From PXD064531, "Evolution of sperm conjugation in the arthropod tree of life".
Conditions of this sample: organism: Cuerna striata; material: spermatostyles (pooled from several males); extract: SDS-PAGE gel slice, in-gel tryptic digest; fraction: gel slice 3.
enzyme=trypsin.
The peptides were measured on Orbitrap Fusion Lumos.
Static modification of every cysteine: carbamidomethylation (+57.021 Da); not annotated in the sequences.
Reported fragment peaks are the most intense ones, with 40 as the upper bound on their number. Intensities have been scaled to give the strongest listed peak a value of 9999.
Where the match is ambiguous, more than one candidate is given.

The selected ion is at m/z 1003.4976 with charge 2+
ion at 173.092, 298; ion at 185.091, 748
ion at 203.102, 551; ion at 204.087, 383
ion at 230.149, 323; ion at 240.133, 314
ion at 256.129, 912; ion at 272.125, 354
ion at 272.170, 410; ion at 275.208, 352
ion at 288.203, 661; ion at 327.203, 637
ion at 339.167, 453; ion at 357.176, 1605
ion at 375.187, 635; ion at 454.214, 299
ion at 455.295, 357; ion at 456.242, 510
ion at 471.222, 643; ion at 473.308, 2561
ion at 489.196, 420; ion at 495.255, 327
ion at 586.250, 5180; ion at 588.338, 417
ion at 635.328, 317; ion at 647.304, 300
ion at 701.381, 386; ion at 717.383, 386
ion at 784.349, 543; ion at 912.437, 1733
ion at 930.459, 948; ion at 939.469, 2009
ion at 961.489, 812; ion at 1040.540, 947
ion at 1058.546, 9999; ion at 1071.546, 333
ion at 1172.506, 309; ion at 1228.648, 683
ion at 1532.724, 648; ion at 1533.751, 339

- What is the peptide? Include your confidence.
  TTATVGSCGIPPFEDPTKK (very high, 99%)

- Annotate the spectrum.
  {"y2": 275.208, "y4": 473.308, "y5": 588.338, "y6": 717.383, "y8": 961.489, "y9": 1058.546, "y11": 1228.648, "y14": 1532.724, "b2": 203.102, "b4": 375.187, "b18 2+": 930.459, "y4-H2O": 455.295, "y9-H2O": 1040.540, "b2-H2O": 185.091, "b3-H2O": 256.129, "b4-H2O": 357.176, "b5-H2O": 456.242, "int. TA": 173.092, "int. TK": 230.149, "int. PTK": 327.203, "int. PPFE": 471.222, "int. PFED": 489.196, "int. PPFED": 586.250}

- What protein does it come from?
  Uncharacterized protein (g.13270, A0A1B6F1L2, Cuerna arida), residues 26 to 44.

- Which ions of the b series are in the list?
  b2, b4 and b18.

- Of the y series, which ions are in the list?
  y2, y4, y5, y6, y8, y9, y11 and y14.

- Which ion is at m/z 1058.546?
  What appears at m/z 1058.546 is y9, namely the last 9 residues (PPFEDPTKK), charge 1+.